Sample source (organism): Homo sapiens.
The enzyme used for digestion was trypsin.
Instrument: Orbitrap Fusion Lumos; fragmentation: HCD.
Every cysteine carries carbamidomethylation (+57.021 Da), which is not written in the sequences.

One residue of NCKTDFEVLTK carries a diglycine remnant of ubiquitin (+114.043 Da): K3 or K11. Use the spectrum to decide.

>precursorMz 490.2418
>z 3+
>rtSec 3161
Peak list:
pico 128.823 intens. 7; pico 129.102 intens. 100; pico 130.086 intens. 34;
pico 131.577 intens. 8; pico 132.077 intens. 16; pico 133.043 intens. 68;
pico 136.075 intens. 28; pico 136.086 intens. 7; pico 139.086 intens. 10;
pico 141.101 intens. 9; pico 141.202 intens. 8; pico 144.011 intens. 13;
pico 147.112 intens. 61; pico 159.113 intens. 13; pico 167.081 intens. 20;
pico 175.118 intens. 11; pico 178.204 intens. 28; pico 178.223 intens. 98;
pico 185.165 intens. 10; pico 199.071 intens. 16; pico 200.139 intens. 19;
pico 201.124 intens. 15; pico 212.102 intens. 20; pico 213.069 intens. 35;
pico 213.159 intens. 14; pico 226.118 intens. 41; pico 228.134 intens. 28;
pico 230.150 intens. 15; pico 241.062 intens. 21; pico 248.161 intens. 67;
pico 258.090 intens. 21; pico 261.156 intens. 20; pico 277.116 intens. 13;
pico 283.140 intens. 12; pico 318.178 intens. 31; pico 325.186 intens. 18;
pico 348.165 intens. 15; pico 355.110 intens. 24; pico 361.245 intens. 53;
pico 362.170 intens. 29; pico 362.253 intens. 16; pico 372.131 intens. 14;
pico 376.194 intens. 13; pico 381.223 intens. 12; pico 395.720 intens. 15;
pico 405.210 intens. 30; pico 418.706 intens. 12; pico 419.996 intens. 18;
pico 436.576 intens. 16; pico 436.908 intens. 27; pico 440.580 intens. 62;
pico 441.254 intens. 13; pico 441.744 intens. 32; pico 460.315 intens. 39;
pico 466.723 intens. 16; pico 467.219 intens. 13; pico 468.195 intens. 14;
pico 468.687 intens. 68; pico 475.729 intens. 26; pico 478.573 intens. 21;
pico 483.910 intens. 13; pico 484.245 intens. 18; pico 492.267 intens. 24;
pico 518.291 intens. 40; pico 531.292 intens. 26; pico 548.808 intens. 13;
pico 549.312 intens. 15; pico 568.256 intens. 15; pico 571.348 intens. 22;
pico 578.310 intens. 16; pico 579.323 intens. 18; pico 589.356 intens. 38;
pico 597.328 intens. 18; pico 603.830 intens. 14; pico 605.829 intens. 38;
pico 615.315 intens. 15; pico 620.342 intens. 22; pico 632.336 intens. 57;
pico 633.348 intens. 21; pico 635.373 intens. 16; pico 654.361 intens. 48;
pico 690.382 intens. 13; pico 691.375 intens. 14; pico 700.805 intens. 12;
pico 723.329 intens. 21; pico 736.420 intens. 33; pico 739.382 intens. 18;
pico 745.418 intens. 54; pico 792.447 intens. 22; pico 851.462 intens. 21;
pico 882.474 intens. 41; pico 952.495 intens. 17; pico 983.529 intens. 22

The residue carrying it is K3: NCK[GG]TDFEVLTK. Localization to K3 is in line with y1 at 147.112, y2 at 248.161 and y3 at 361.245; localization to K11 is not.

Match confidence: 99%
Identified fragments: 147.112 = y1, 248.161 = y2, 361.245 = y3, 460.315 = y4, 589.356 = y5, 736.420 = y6, 851.462 = y7, 952.495 = y8, 129.102 = y1-H2O, 130.086 = y1-NH3, 230.150 = y2-H2O, 571.348 = y5-H2O, 484.245 = parent-H2O 3+, 133.043 = immonium C(cam)
Probable co-eluting peptide: CPNLTHLNLSGNK (3+), giving 258.090 = b2, 261.156 = y2, 318.178 = y3, 372.131 = b3, 405.210 = y4, 518.291 = y5, 632.336 = y6, 723.329 = b6, 745.418 = y7, 882.474 = y8, 983.529 = y9